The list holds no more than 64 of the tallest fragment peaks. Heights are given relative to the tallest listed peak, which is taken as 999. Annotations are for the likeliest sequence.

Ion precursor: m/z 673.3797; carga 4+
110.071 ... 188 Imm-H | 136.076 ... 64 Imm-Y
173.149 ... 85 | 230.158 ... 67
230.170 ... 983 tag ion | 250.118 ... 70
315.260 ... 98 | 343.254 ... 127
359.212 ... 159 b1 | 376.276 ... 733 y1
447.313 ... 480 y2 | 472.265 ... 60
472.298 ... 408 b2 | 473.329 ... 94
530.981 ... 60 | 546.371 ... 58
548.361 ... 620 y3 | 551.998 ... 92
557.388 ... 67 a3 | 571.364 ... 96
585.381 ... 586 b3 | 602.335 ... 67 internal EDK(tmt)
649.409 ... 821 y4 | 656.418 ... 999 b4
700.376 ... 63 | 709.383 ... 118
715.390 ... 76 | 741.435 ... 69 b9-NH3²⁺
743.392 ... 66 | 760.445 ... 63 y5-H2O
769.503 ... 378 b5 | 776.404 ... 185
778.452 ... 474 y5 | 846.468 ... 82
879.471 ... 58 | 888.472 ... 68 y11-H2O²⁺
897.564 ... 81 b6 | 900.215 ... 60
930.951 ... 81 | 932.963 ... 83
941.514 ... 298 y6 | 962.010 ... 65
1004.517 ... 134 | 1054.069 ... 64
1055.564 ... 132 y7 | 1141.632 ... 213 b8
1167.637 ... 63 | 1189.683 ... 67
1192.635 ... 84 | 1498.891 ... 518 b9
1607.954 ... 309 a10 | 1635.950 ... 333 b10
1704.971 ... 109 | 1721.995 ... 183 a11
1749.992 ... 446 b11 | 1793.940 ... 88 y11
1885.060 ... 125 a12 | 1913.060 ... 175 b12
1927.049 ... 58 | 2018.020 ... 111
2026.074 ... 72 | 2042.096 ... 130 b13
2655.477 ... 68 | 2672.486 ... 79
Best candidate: (tmt)-ELIALQEDK(tmt)HNYETTAK(tmt) (99%)
Precursor error: +0.1 ppm
Intensity explained: 79%
Bond coverage: 15 of 16
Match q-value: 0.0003
Source protein: Sarcolemmal membrane-associated protein (SLMAP, A0A8I3PN85)
Residues whose order the peaks leave open: E7-D8

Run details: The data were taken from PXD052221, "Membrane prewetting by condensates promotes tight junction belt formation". Origin (species): Canis lupus familiaris. The sample: strain: MDCK-II. Digested with trypsin. MS instrument: Orbitrap Fusion Lumos.